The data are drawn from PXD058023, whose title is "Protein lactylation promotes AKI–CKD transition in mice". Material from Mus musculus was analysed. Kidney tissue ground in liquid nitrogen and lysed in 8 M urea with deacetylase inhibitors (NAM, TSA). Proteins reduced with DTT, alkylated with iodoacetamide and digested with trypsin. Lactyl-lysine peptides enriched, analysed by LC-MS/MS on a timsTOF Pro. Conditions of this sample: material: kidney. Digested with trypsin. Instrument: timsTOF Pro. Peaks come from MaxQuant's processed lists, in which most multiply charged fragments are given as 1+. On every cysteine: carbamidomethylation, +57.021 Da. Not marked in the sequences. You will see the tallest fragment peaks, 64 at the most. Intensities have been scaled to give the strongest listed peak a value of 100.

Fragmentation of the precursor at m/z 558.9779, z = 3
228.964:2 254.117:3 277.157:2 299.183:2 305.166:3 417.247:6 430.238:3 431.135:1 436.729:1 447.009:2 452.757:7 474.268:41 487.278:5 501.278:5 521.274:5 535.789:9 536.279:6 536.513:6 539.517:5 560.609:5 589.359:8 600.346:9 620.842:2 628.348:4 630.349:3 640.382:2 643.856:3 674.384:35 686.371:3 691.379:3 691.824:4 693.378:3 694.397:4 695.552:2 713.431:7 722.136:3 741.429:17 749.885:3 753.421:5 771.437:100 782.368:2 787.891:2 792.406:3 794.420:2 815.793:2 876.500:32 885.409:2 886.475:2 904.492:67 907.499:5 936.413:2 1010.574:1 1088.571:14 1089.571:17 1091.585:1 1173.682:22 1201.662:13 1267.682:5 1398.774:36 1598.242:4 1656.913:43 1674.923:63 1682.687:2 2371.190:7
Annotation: 417.247 [y3] | 474.268 [y4] | 674.384 [y6] | 771.437 [y7] | 1398.774 [y11] | 277.157 [b2] | 741.429 [b5] | 904.492 [b6] | 501.278 [b7++] | 1088.571 [b8] | 1201.662 [b9] | 753.421 [y7-H2O] | 1267.682 [y10-H2O] | 691.379 [y11-NH3++] | 886.475 [b6-H2O] | 535.789 [b8-H2O++] | 536.279 [b8-NH3++] | 620.842 [b10-H2O++] | 713.431 [a5] | 876.500 [a6] | 1674.923 [p] | 628.348 [internal IHK[+86.0368]Y] | 1089.571 [b8 isotope]
Best hit: YIIHK[+86.0368]YPSLGLER
Probability: 90%
Next best: none found
Modified residues: hydroxyisobutyrylation on K5; Chemical formula: C79H123N19O21; Share of listed intensity explained: 71%; Backbone bonds with an ion: 7 of 12; Species: Mus musculus; Neutral mass: 1673.912 Da; Order taken from the database: Y1-I2, I3-K5, L11-R13